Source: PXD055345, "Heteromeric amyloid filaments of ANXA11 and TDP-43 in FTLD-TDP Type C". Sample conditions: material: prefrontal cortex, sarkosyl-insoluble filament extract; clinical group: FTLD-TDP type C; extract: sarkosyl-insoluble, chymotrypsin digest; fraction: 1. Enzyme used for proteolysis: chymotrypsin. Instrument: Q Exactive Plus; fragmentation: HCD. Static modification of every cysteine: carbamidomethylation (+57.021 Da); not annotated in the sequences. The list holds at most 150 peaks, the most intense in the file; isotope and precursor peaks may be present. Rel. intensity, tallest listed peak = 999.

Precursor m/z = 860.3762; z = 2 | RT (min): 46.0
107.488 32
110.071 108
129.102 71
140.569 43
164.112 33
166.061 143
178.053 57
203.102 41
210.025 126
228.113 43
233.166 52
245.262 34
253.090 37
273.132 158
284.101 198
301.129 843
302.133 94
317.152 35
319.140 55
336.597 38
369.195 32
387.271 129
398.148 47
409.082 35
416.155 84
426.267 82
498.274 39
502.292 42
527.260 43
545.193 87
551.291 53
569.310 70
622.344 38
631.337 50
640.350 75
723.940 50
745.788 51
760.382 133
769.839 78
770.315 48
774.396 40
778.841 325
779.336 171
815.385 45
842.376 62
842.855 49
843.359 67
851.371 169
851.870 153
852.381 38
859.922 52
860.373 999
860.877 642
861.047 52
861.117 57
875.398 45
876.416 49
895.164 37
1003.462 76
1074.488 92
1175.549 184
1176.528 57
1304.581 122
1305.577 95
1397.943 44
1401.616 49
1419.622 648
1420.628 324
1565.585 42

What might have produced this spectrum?
1. YHDETAQDEEDRVL (prob. 99%)

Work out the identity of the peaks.
860.373: precursor^2
301.129: b2
1419.622: y12
860.877: precursor^2+i
778.841: y13^2
1420.628: y12+i
1175.549: y10
779.336: y13^2+i
851.371: precursor-H2O^2
273.132: a2
851.870: precursor-H2O^2+i
760.382: y6
387.271: y3
1304.581: y11
110.071: immonium H
1305.577: y11+i
302.133: internal ETA
1074.488: y9
545.193: b4
416.155: b3
769.839: y13-H2O^2
1003.462: y8
631.337: y5
1401.616: y12-H2O
770.315: y13-NH3^2
398.148: b3-H2O
875.398: y7
502.292: y4
253.090: internal HD

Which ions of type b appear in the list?
b2, b3 and b4.

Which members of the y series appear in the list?
y3, y4, y5, y6, y7, y8, y9, y10, y11, y12 and y13.

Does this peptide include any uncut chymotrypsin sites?
1 in total, after Y1.